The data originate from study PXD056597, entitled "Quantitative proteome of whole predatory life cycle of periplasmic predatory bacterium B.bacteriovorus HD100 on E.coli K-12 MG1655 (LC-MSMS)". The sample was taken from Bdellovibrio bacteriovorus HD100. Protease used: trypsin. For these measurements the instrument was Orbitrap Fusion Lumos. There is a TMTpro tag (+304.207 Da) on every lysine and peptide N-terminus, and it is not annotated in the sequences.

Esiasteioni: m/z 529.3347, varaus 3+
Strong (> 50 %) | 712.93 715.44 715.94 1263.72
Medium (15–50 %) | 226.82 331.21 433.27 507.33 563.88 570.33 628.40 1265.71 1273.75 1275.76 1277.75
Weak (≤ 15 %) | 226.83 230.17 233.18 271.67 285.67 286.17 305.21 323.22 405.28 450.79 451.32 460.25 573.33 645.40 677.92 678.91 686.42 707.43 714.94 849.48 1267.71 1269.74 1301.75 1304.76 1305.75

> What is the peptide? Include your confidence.
KYLIEVGR
Confidence in the match: almost certain
Alternatives: n/a

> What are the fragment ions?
{"intact tag": 305.21, "y3": 331.21, "b2++": 450.79, "y4": 460.25, "b3++": 507.33, "b4++": 563.88, "y5": 573.33, "b5++": 628.40, "y6": 686.42, "y7": 849.48}

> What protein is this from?
FecR protein domain-containing protein (Bd3031, Q6MIW4), residues 844 to 851.

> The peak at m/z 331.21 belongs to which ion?
Ion: y3. m/z: 331.21. Corresponds to the last 3 residues (VGR), charge 1+.

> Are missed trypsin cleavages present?
Missed after K1; count 1.

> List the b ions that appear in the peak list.
b2, b3, b4 and b5.